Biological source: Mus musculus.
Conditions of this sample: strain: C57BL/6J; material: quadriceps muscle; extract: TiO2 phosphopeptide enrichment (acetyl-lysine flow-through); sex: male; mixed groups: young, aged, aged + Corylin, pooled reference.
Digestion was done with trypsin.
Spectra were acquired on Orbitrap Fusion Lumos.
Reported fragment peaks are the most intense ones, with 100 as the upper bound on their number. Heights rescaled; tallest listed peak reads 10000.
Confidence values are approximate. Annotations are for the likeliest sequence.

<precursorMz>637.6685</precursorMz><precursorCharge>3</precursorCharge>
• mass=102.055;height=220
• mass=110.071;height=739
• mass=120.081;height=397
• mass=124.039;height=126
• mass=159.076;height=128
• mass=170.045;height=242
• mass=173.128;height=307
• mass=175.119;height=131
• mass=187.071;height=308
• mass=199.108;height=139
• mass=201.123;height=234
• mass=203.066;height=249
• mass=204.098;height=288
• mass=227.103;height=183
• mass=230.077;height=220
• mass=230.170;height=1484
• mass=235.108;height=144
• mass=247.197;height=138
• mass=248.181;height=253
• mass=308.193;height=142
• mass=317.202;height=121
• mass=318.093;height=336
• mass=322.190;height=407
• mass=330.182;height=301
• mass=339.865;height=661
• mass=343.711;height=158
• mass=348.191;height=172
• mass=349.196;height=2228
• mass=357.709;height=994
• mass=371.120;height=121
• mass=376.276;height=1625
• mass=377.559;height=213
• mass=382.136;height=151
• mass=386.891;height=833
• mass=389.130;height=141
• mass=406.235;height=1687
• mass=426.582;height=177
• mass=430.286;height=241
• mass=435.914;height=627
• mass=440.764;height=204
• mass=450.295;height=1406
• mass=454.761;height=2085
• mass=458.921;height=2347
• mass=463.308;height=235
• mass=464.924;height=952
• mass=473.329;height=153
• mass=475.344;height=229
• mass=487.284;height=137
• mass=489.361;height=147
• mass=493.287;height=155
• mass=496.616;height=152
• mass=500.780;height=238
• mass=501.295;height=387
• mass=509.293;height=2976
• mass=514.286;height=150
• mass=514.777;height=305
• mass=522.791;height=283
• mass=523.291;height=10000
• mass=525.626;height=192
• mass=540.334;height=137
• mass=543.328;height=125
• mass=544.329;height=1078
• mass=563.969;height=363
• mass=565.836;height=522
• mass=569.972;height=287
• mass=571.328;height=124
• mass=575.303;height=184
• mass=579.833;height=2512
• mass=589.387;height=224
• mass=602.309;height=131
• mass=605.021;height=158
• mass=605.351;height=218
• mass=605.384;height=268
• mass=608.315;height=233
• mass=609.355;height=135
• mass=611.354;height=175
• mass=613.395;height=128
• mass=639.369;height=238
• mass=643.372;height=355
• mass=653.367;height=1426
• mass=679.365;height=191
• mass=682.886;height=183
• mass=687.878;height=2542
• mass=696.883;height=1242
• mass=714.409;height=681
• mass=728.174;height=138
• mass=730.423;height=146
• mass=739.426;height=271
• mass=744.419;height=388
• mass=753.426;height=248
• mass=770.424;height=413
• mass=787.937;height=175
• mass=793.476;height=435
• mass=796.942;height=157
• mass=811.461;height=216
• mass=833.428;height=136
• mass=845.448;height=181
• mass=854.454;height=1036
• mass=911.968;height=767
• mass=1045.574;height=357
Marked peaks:
* 204.098 = y2+ +NA
* 643.372 = b3+ +(+229.16)-RQE
* 322.190 = b3++
* 714.409 = b4+ +A
* 357.709 = b4++
* 811.461 = b5+ +P
* 406.235 = b5++
* 454.761 = b6++ +P
* 1045.574 = b7+ +H
* 523.291 = b7++
* 579.833 = b8++ +I
* 653.367 = b9++ +F
* 696.883 = b10++ +S
* 753.426 = b11++ +I
* 796.942 = b12++ +S
* 854.454 = b13++ +D
* 187.071 = y2-NH3+
* 389.130 = y4-NH3+
* 349.196 = b4-NH3++
* 514.286 = b7-H2O++
* 514.777 = b7-NH3++
* 687.878 = b10-H2O++
* 744.419 = b11-H2O++
* 787.937 = b12-H2O++
* 845.448 = b13-H2O++
* 173.128 = int. SI-CO
* 201.123 = int. SI
* 203.066 = int. SD
* 230.077 = int. DN
* 235.108 = int. FS
* 330.182 = int. IFS-H2O
* 348.191 = int. IFS
* 102.055 = E immonium
* 110.071 = H immonium
* 120.081 = F immonium
* 230.170 = whole tag
Putative peptide: (+229.16)-RQEAPPHIFSISDNA
Probability correct: 99%
Also possible: -
Formula: C81[13C]4H132N23[15N]O26; Calculated mass: 1909.9849 Da; Intensity explained: 59%; Bond coverage: 11 of 14; Peptide ends: one end was not made by the enzyme; Stretches of unproven order: R1-E3, N14-A15